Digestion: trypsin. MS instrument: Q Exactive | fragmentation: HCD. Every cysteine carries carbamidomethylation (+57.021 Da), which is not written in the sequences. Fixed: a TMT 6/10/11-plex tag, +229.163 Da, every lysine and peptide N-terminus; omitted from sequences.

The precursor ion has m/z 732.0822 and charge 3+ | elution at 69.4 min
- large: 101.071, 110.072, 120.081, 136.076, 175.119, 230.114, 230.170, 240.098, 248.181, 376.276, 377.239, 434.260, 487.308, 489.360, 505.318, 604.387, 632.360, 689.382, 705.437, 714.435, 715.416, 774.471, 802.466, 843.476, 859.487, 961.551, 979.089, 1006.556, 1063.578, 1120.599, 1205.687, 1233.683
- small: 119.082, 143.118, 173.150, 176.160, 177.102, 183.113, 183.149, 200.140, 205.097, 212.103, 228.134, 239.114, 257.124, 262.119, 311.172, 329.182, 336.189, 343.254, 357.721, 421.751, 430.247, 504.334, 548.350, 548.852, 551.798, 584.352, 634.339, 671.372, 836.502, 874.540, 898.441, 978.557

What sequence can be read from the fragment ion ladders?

For the precursor at m/z 732.0822 in charge state 3+, the neutral mass is 2193.225 Da.

y ions, from the C-terminus, starting at water plus a proton (19.018):
y1 376.276: +357.258 = K(+229.16)
y2 505.318: +129.042 = E
y3 604.387: +99.069 = V
y 961.551: +357.164 = a gap of unknown composition
What is left from the last y ion to MH+: 1232.68 = a gap of unknown composition

b ladder from the N-terminus, baseline proton = 1.007:
b1 377.239: +376.232 = F with the terminal +229.16
b2 434.260: +57.021 = G
b4 632.360: +198.100 = a gap consistent with P + T
b5 689.382: +57.022 = G
b6 802.466: +113.084 = L/I
b7 859.487: +57.021 = G
b8 1006.556: +147.069 = F
b9 1063.578: +57.022 = G
b10 1120.599: +57.021 = G
b11 1233.683: +113.084 = L/I

Partial sequence: FG<gap 198.100>GLGFGGL<gap 357.164>VEK. Mass does not tell L from I, so L stands for either.

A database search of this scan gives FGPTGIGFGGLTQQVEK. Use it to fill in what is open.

198.100 = PT (calculated 198.100)
357.164 = TQQ (calculated 357.165)
Whole peptide: calculated 2193.220 Da, measured 2193.225.

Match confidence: 0.99
Identified fragments:
- 101.071: Imm-Q
- 120.081: Imm-F
- 177.102: internal GF-CO
- 200.140: internal QV-CO
- 205.097: internal GF
- 212.103: internal TQ-H2O
- 228.134: internal QV
- 230.114: internal TQ
- 230.170: tag ion
- 257.124: internal QQ
- 262.119: internal GFG
- 329.182: internal TGIG
- 357.721: y4-H2O++
- 376.276: y1
- 377.239: b1
- 421.751: y5-H2O++
- 434.260: b2
- 487.308: y2-H2O
- 505.318: y2
- 604.387: y3
- 632.360: b4
- 671.372: b5-H2O
- 689.382: b5
- 714.435: y4-H2O
- 715.416: y4-NH3
- 774.471: a6
- 802.466: b6
- 843.476: y5-NH3
- 859.487: b7
- 961.551: y6
- 978.557: a8
- 1006.556: b8
- 1063.578: b9
- 1120.599: b10
- 1205.687: a11
- 1233.683: b11